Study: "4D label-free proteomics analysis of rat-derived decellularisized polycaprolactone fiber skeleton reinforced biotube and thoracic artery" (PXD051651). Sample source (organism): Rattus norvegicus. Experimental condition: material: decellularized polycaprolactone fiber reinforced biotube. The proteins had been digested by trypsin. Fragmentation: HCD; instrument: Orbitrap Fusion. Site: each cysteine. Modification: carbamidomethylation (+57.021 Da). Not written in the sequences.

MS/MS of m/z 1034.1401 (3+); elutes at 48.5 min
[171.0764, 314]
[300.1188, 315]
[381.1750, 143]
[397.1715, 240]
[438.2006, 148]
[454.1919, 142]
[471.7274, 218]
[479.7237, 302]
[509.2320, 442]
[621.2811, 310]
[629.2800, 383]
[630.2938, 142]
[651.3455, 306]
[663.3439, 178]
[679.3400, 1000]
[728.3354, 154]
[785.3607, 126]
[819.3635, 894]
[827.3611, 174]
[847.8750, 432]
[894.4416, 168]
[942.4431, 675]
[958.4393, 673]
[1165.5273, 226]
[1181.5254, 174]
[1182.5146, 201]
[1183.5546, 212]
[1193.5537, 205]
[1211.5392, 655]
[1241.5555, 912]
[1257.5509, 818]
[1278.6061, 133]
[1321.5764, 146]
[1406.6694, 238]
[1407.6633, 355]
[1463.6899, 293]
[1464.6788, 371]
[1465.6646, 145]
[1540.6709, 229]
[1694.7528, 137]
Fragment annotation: no assignments
Best candidate: unknown
Neutral mass: 3099.398 Da